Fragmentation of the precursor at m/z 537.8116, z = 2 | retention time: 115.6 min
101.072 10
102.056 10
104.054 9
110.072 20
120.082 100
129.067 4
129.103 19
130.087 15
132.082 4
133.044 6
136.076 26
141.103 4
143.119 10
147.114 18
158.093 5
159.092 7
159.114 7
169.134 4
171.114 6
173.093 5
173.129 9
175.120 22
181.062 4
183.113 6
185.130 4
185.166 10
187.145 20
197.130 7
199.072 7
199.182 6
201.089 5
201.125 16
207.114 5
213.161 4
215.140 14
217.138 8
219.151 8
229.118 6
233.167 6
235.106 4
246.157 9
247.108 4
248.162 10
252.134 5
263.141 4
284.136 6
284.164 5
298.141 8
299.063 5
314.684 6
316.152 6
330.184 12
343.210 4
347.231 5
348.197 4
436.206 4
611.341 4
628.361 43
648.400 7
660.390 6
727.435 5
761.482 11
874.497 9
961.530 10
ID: ISFVPWVAR (confidence 99%)
Modified residues: none | Elemental formula: C53H79N13O11 | Calculated monoisotopic mass: 1073.6022 Da | Precursor mass error: +6.0 ppm | Intensity explained: 45% | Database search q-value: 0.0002 | Neutral mass: 1073.609 Da | Order not fixed by the main ion series: P5-V7
Matched peaks:
101.072 10 ?
102.056 10 ?
104.054 9 ?
110.072 20 ?
120.082 100 immonium F
129.067 4 ?
129.103 19 ?
130.087 15 ?
132.082 4 ?
133.044 6 ?
136.076 26 ?
141.103 4 ?
143.119 10 internal VA-CO
147.114 18 ?
158.093 5 y1-NH3+
159.092 7 immonium W
159.114 7 ?
169.134 4 internal VP-CO
171.114 6 internal VA
173.093 5 ?
173.129 9 a2+
175.120 22 y1+
181.062 4 ?
183.113 6 b2-H2O+
185.130 4 ?
185.166 10 ?
187.145 20 ?
197.130 7 internal VP
199.072 7 ?
199.182 6 ?
201.089 5 ?
201.125 16 b2+
207.114 5 ?
213.161 4 ?
215.140 14 ?
217.138 8 ?
219.151 8 ?
229.118 6 ?
233.167 6 ?
235.106 4 ?
246.157 9 y2+
247.108 4 ?
248.162 10 ?
252.134 5 ?
263.141 4 ?
284.136 6 ?
284.164 5 ?
298.141 8 ?
299.063 5 ?
314.684 6 y5++
316.152 6 ?
330.184 12 b3-H2O+
343.210 4 ?
347.231 5 ?
348.197 4 b3+
436.206 4 ?
611.341 4 y5-NH3+
628.361 43 y5+
648.400 7 ?
660.390 6 ?
727.435 5 y6+
761.482 11 ?
874.497 9 y7+
961.530 10 y8+

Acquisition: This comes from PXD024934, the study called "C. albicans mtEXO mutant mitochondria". Organism: Candida albicans. Experimental condition: material: isolated mitochondria; extract: FASP trypsin digest. Proteins were cut into peptides with trypsin. Peptides were fragmented with HCD and the spectra were recorded on LTQ Orbitrap Elite.